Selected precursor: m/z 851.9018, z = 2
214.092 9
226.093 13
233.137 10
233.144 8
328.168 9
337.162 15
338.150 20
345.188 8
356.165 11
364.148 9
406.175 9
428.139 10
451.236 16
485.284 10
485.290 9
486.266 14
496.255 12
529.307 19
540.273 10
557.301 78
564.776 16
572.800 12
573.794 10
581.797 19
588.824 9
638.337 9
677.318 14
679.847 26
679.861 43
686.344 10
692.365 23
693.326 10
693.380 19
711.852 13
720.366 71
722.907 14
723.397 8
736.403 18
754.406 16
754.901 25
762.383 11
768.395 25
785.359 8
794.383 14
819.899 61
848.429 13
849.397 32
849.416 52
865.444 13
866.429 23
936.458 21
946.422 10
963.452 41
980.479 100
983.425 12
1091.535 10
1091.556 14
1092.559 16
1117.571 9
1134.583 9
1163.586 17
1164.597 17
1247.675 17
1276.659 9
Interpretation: DRTIAYENKALM[+15.9949]LC[+45.9877]
Certainty: 0.90
Could also be: none
Neutral mass: 1701.789 Da
Assigned peaks: 345.19 = a3+, 364.15 = internal AYE, 428.14 = y3+, 486.27 = b4+, 529.31 = a5+, 540.27 = b5-NH3+, 557.30 = b5+, 572.80 = b10-H2O++, 581.80 = b10++, 638.34 = b11++, 711.85 = b12++, 720.37 = b6+, 762.38 = y13-CH4SO++, 768.40 = b13++, 794.38 = y13++, 819.90 = p-CH4SO++, 849.42 = b7+, 946.42 = b8-NH3+, 963.45 = b8+, 983.43 = y8+, 1091.56 = b9+, 1092.56 = b9+ iso1

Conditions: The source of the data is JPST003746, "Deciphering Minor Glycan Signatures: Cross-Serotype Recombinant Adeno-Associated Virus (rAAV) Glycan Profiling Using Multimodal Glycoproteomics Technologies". The proteins were cleaved with Asp-N. Instrument: timsTOF fleX MALDI-2.